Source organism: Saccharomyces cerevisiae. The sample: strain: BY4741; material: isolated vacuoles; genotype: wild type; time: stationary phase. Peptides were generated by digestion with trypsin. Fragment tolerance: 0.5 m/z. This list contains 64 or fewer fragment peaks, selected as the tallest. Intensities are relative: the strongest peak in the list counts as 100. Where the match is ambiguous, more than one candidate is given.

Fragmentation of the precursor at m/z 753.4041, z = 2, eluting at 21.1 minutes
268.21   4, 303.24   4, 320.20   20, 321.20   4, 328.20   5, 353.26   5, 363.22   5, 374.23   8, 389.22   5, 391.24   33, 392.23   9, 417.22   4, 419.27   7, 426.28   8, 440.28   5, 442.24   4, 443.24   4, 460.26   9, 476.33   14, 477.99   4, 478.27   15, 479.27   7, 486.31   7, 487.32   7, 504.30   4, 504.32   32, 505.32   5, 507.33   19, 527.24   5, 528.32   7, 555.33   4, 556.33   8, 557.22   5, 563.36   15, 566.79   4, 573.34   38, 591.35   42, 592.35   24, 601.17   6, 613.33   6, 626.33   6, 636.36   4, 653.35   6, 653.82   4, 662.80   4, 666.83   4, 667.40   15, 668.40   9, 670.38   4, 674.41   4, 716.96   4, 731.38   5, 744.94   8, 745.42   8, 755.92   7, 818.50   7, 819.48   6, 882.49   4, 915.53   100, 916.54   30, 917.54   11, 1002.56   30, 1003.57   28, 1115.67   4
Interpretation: TAFALSPPVDGFVGK
Confidence: very high, 99%
Modifications: none
Formula: C71H108N16O20
Calculated mass: 1504.7926 Da
Error: +0.7 ppm
Share of listed intensity explained: 59%
Bond coverage: 8 of 14
Organism: Saccharomyces cerevisiae
Precursor neutral mass: 1504.794 Da
Specificity: one end was not made by the enzyme
Stretches of unproven order: T1-A2, P8-D10, G11-F12, V13-K15
Peak annotations:
m/z 303.24: y3
m/z 320.20: b3
m/z 363.22: a4
m/z 391.24: b4
m/z 392.23: b4 isotope
m/z 476.33: a5
m/z 486.31: b5-H2O
m/z 504.32: b5
m/z 505.32: b5 isotope
m/z 507.33: y5
m/z 563.36: a6
m/z 573.34: b6-H2O
m/z 591.35: b6
m/z 667.40: y13^2+
m/z 670.38: b7-H2O
m/z 818.50: y8
m/z 915.53: y9
m/z 916.54: y9 isotope
m/z 1002.56: y10
m/z 1115.67: y11